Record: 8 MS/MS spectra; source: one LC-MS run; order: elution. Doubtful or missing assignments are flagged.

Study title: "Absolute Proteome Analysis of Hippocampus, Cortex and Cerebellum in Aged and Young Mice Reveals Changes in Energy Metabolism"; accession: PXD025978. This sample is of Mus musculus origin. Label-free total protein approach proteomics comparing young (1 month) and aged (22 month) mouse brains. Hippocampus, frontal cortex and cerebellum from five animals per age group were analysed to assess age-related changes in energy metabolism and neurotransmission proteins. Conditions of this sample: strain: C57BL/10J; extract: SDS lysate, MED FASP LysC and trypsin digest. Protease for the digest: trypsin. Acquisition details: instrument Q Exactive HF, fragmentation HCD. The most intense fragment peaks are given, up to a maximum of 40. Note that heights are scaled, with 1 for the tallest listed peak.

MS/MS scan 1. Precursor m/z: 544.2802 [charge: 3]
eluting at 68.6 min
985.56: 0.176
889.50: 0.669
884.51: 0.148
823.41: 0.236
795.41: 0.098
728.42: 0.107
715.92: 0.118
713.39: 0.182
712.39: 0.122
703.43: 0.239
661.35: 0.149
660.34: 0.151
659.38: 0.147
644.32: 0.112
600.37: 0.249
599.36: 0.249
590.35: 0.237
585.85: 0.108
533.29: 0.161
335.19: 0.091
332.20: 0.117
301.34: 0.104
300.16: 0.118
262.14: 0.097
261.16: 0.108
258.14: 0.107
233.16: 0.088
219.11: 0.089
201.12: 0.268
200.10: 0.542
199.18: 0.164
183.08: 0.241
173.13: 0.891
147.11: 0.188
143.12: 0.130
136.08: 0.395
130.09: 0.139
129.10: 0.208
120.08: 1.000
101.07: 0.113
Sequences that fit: {"FGERVAYFQSALDK": 0.90}
Modified residues: none
Theoretical neutral mass: 1629.8151 Da
Error: +2.2 ppm
Matched intensity: 35%
Annotated peaks:
985.56: 0.176 "none"
889.50: 0.669 "none"
884.51: 0.148 "none"
823.41: 0.236 "b7"
795.41: 0.098 "a7"
728.42: 0.107 "none"
715.92: 0.118 "none"
713.39: 0.182 "none"
712.39: 0.122 "none"
703.43: 0.239 "none"
661.35: 0.149 "y6"
660.34: 0.151 "none"
659.38: 0.147 "none"
644.32: 0.112 "y6-NH3"
600.37: 0.249 "none"
599.36: 0.249 "none"
590.35: 0.237 "none"
585.85: 0.108 "none"
533.29: 0.161 "y5"
335.19: 0.091 "none"
332.20: 0.117 "none"
301.34: 0.104 "none"
300.16: 0.118 "int. ALD"
262.14: 0.097 "y2"
261.16: 0.108 "none"
258.14: 0.107 "y5-H2O++"
233.16: 0.088 "none"
219.11: 0.089 "none"
201.12: 0.268 "none"
200.10: 0.542 "none"
199.18: 0.164 "none"
183.08: 0.241 "none"
173.13: 0.891 "none"
147.11: 0.188 "y1"
143.12: 0.130 "none"
136.08: 0.395 "immonium Y"
130.09: 0.139 "y1-NH3"
129.10: 0.208 "y1-H2O"
120.08: 1.000 "immonium F"
101.07: 0.113 "immonium Q"

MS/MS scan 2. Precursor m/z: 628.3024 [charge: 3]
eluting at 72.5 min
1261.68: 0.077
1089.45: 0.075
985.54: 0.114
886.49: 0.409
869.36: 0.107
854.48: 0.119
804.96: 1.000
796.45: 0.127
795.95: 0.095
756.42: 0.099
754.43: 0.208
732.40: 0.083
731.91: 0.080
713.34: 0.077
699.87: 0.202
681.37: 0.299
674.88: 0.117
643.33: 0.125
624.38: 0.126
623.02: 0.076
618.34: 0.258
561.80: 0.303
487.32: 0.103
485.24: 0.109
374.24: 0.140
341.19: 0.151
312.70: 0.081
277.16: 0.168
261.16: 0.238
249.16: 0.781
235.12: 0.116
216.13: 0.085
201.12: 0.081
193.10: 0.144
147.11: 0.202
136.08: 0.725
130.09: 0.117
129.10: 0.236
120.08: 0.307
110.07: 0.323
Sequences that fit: {"GYPHLCSICDLPVHSNK": 0.90}
Modified residues: none
Theoretical neutral mass: 1881.8866 Da
Error: -0.6 ppm
Matched intensity: 32%
Annotated peaks:
1261.68: 0.077 "none"
1089.45: 0.075 "b10"
985.54: 0.114 "none"
886.49: 0.409 "none"
869.36: 0.107 "none"
854.48: 0.119 "none"
804.96: 1.000 "none"
796.45: 0.127 "none"
795.95: 0.095 "none"
756.42: 0.099 "none"
754.43: 0.208 "none"
732.40: 0.083 "none"
731.91: 0.080 "none"
713.34: 0.077 "none"
699.87: 0.202 "none"
681.37: 0.299 "y6"
674.88: 0.117 "none"
643.33: 0.125 "none"
624.38: 0.126 "none"
623.02: 0.076 "none"
618.34: 0.258 "none"
561.80: 0.303 "none"
487.32: 0.103 "none"
485.24: 0.109 "y4"
374.24: 0.140 "none"
341.19: 0.151 "y6++"
312.70: 0.081 "none"
277.16: 0.168 "none"
261.16: 0.238 "y2"
249.16: 0.781 "none"
235.12: 0.116 "none"
216.13: 0.085 "none"
201.12: 0.081 "none"
193.10: 0.144 "a2"
147.11: 0.202 "y1"
136.08: 0.725 "immonium Y"
130.09: 0.117 "y1-NH3"
129.10: 0.236 "y1-H2O"
120.08: 0.307 "none"
110.07: 0.323 "immonium H"

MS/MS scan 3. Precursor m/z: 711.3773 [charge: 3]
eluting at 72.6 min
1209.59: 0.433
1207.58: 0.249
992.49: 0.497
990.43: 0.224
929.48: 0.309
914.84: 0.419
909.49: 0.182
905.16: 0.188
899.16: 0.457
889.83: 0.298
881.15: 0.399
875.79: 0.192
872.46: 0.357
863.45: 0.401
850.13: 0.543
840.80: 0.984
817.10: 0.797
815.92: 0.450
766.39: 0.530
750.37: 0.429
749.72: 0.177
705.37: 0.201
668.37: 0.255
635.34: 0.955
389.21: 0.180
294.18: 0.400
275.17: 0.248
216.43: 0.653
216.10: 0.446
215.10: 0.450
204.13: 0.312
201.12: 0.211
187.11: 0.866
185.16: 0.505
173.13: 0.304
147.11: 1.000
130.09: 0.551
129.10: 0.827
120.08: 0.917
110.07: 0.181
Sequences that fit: {"ETRRLPWATGYAEVINAGK": 0.90}
Modified residues: none
Theoretical neutral mass: 2131.1174 Da
Error: -3.5 ppm
Matched intensity: 36%
Annotated peaks:
1209.59: 0.433 "none"
1207.58: 0.249 "none"
992.49: 0.497 "none"
990.43: 0.224 "none"
929.48: 0.309 "b16++"
914.84: 0.419 "none"
909.49: 0.182 "none"
905.16: 0.188 "none"
899.16: 0.457 "none"
889.83: 0.298 "none"
881.15: 0.399 "none"
875.79: 0.192 "none"
872.46: 0.357 "b15++"
863.45: 0.401 "b15-H2O++"
850.13: 0.543 "none"
840.80: 0.984 "none"
817.10: 0.797 "none"
815.92: 0.450 "b14++"
766.39: 0.530 "b13++"
750.37: 0.429 "none"
749.72: 0.177 "none"
705.37: 0.201 "parent-H2O+++"
668.37: 0.255 "y18+++"
635.34: 0.955 "none"
389.21: 0.180 "y4"
294.18: 0.400 "none"
275.17: 0.248 "y3"
216.43: 0.653 "none"
216.10: 0.446 "none"
215.10: 0.450 "none"
204.13: 0.312 "y2"
201.12: 0.211 "none"
187.11: 0.866 "y2-NH3"
185.16: 0.505 "none"
173.13: 0.304 "none"
147.11: 1.000 "y1"
130.09: 0.551 "y1-NH3"
129.10: 0.827 "y1-H2O"
120.08: 0.917 "none"
110.07: 0.181 "none"
Probably co-isolated: DVSQELDPDLYK, charge 2, m/z 711.34; its peaks: 215.10 is b2; 635.34 is y5; 750.37 is y6; 992.49 is y8; 1207.58 is y10

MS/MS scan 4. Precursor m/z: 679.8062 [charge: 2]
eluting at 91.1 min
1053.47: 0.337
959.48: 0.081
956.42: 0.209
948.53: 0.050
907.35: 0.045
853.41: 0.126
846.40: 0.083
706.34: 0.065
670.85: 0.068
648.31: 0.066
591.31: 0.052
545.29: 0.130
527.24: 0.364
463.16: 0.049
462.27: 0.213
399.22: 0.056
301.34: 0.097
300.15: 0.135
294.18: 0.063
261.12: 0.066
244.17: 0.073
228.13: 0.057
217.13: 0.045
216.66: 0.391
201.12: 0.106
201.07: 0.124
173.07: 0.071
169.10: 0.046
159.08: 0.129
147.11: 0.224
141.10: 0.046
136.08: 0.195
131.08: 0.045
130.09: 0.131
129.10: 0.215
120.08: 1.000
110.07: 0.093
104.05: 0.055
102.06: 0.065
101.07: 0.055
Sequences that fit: {"SAFPCFDEPAFK": 0.99}
Modified residues: none
Theoretical neutral mass: 1357.6013 Da
Error: -2.5 ppm
Matched intensity: 65%
Annotated peaks:
1053.47: 0.337 "y9"
959.48: 0.081 "none"
956.42: 0.209 "y8"
948.53: 0.050 "none"
907.35: 0.045 "none"
853.41: 0.126 "y7"
846.40: 0.083 "none"
706.34: 0.065 "y6"
670.85: 0.068 "none"
648.31: 0.066 "none"
591.31: 0.052 "y5"
545.29: 0.130 "none"
527.24: 0.364 "y9++"
463.16: 0.049 "int. PCFD"
462.27: 0.213 "y4"
399.22: 0.056 "none"
301.34: 0.097 "none"
300.15: 0.135 "none"
294.18: 0.063 "y2"
261.12: 0.066 "none"
244.17: 0.073 "none"
228.13: 0.057 "none"
217.13: 0.045 "none"
216.66: 0.391 "none"
201.12: 0.106 "none"
201.07: 0.124 "int. PC"
173.07: 0.071 "int. PC-CO"
169.10: 0.046 "int. PA"
159.08: 0.129 "b2"
147.11: 0.224 "y1"
141.10: 0.046 "int. PA-CO"
136.08: 0.195 "none"
131.08: 0.045 "a2"
130.09: 0.131 "y1-NH3"
129.10: 0.215 "y1-H2O"
120.08: 1.000 "immonium F"
110.07: 0.093 "none"
104.05: 0.055 "none"
102.06: 0.065 "immonium E"
101.07: 0.055 "none"

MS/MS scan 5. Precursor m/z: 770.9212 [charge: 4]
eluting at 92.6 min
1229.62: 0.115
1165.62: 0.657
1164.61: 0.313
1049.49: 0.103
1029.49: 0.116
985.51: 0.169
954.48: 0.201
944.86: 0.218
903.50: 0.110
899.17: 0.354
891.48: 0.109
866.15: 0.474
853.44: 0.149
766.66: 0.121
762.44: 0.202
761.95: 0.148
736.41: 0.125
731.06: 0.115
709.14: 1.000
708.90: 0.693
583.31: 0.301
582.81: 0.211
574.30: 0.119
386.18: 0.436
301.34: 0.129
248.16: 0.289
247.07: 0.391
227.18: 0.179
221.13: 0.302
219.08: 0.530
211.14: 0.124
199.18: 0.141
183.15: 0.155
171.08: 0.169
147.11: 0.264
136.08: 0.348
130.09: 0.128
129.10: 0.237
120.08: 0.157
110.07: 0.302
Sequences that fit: {"TFHVNSGNRLLLQEVRLPDLPGNYVTK": 0.90}
Modified residues: none
Theoretical neutral mass: 3079.6567 Da
Error: -0.3 ppm
Matched intensity: 53%
Annotated peaks:
1229.62: 0.115 "none"
1165.62: 0.657 "none"
1164.61: 0.313 "none"
1049.49: 0.103 "none"
1029.49: 0.116 "none"
985.51: 0.169 "none"
954.48: 0.201 "none"
944.86: 0.218 "y25+++"
903.50: 0.110 "none"
899.17: 0.354 "y24+++"
891.48: 0.109 "y8"
866.15: 0.474 "y23+++"
853.44: 0.149 "none"
766.66: 0.121 "parent-NH3++++"
762.44: 0.202 "none"
761.95: 0.148 "none"
736.41: 0.125 "y13++"
731.06: 0.115 "none"
709.14: 1.000 "y25++++ M+1"
708.90: 0.693 "y25++++"
583.31: 0.301 "none"
582.81: 0.211 "none"
574.30: 0.119 "none"
386.18: 0.436 "b3"
301.34: 0.129 "none"
248.16: 0.289 "y2"
247.07: 0.391 "none"
227.18: 0.179 "none"
221.13: 0.302 "a2"
219.08: 0.530 "none"
211.14: 0.124 "none"
199.18: 0.141 "none"
183.15: 0.155 "none"
171.08: 0.169 "none"
147.11: 0.264 "y1"
136.08: 0.348 "immonium Y"
130.09: 0.128 "y1-NH3"
129.10: 0.237 "y1-H2O"
120.08: 0.157 "immonium F"
110.07: 0.302 "immonium H"

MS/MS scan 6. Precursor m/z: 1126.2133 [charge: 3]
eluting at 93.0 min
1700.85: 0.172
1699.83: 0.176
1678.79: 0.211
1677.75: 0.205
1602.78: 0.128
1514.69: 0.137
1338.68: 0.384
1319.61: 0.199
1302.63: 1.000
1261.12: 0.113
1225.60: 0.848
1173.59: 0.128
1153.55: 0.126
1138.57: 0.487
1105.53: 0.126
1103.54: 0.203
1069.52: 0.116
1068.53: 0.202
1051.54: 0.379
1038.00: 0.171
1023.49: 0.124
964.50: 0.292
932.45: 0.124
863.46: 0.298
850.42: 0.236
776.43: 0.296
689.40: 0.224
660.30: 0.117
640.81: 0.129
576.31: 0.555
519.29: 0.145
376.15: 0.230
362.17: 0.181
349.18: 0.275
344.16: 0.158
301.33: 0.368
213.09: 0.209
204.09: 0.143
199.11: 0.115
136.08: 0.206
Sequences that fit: {"FSPIQESRDLEPDYPTYLSSSTSSIGGISSR": 0.99}
Modified residues: none
Theoretical neutral mass: 3375.6107 Da
Error: +2.2 ppm
Matched intensity: 75%
Annotated peaks:
1700.85: 0.172 "none"
1699.83: 0.176 "y17"
1678.79: 0.211 "none"
1677.75: 0.205 "b14"
1602.78: 0.128 "y16"
1514.69: 0.137 "b13"
1338.68: 0.384 "y14"
1319.61: 0.199 "none"
1302.63: 1.000 "b11"
1261.12: 0.113 "none"
1225.60: 0.848 "y13"
1173.59: 0.128 "b10"
1153.55: 0.126 "none"
1138.57: 0.487 "y12"
1105.53: 0.126 "none"
1103.54: 0.203 "none"
1069.52: 0.116 "none"
1068.53: 0.202 "none"
1051.54: 0.379 "y11"
1038.00: 0.171 "y20++"
1023.49: 0.124 "none"
964.50: 0.292 "y10"
932.45: 0.124 "none"
863.46: 0.298 "y9"
850.42: 0.236 "y17++"
776.43: 0.296 "y8"
689.40: 0.224 "y7"
660.30: 0.117 "none"
640.81: 0.129 "none"
576.31: 0.555 "y6"
519.29: 0.145 "y5"
376.15: 0.230 "int. PDY"
362.17: 0.181 "int. YPT"
349.18: 0.275 "y3"
344.16: 0.158 "int. YPT-H2O"
301.33: 0.368 "none"
213.09: 0.209 "int. PD"
204.09: 0.143 "none"
199.11: 0.115 "int. PT"
136.08: 0.206 "immonium Y"

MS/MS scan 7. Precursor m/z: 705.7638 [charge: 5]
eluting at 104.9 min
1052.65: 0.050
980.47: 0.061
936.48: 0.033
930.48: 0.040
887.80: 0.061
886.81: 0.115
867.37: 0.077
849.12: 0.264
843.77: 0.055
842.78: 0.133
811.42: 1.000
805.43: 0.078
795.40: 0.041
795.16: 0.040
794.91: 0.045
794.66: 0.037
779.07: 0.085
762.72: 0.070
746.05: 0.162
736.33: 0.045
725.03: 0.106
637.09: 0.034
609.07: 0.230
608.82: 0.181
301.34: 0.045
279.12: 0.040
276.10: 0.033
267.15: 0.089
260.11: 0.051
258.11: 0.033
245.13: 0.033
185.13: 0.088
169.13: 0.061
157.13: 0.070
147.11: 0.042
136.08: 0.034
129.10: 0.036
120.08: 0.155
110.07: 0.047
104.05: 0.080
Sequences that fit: {"LAM(+15.99)QEFMILPVGASSFREAMRIGAEVYHNLK": 0.80, "LAMQEFM(+15.99)ILPVGASSFREAMRIGAEVYHNLK": 0.10}
Annotated peaks, taking the likeliest candidate:
1052.65: 0.050 "none"
980.47: 0.061 "none"
936.48: 0.033 "none"
930.48: 0.040 "y25+++"
887.80: 0.061 "none"
886.81: 0.115 "y24+++"
867.37: 0.077 "b7"
849.12: 0.264 "y23+++"
843.77: 0.055 "none"
842.78: 0.133 "none"
811.42: 1.000 "y22+++"
805.43: 0.078 "none"
795.40: 0.041 "none"
795.16: 0.040 "none"
794.91: 0.045 "none"
794.66: 0.037 "none"
779.07: 0.085 "y21+++"
762.72: 0.070 "none"
746.05: 0.162 "y20+++"
736.33: 0.045 "b6"
725.03: 0.106 "none"
637.09: 0.034 "none"
609.07: 0.230 "none"
608.82: 0.181 "none"
301.34: 0.045 "none"
279.12: 0.040 "int. FM"
276.10: 0.033 "int. M(+15.99)Q"
267.15: 0.089 "none"
260.11: 0.051 "none"
258.11: 0.033 "int. QE"
245.13: 0.033 "int. MI"
185.13: 0.088 "b2"
169.13: 0.061 "none"
157.13: 0.070 "a2"
147.11: 0.042 "y1"
136.08: 0.034 "immonium Y"
129.10: 0.036 "y1-H2O"
120.08: 0.155 "immonium F"
110.07: 0.047 "immonium H"
104.05: 0.080 "immonium M"

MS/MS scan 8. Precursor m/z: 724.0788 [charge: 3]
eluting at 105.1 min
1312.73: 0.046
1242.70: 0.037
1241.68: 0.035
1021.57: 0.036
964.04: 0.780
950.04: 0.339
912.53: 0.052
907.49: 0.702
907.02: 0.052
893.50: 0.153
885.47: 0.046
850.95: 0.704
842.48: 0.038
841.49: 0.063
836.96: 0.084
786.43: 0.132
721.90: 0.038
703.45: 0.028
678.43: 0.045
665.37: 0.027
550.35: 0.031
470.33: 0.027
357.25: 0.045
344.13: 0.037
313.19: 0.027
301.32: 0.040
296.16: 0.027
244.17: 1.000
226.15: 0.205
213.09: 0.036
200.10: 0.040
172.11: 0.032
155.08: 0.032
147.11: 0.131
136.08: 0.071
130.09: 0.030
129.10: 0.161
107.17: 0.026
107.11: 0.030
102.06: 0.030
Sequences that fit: {"YNEDIRRGIVLLEELLPK": 0.90}
Modified residues: none
Theoretical neutral mass: 2169.2158 Da
Error: -0.5 ppm
Matched intensity: 74%
Annotated peaks:
1312.73: 0.046 "none"
1242.70: 0.037 "none"
1241.68: 0.035 "none"
1021.57: 0.036 "none"
964.04: 0.780 "b16++"
950.04: 0.339 "none"
912.53: 0.052 "none"
907.49: 0.702 "b15++"
907.02: 0.052 "none"
893.50: 0.153 "none"
885.47: 0.046 "none"
850.95: 0.704 "b14++"
842.48: 0.038 "none"
841.49: 0.063 "none"
836.96: 0.084 "none"
786.43: 0.132 "b13++"
721.90: 0.038 "b12++"
703.45: 0.028 "none"
678.43: 0.045 "none"
665.37: 0.027 "b11++"
550.35: 0.031 "none"
470.33: 0.027 "y4"
357.25: 0.045 "y3"
344.13: 0.037 "none"
313.19: 0.027 "none"
301.32: 0.040 "none"
296.16: 0.027 "none"
244.17: 1.000 "y2"
226.15: 0.205 "y2-H2O"
213.09: 0.036 "none"
200.10: 0.040 "none"
172.11: 0.032 "none"
155.08: 0.032 "none"
147.11: 0.131 "y1"
136.08: 0.071 "immonium Y"
130.09: 0.030 "y1-NH3"
129.10: 0.161 "y1-H2O"
107.17: 0.026 "none"
107.11: 0.030 "none"
102.06: 0.030 "immonium E"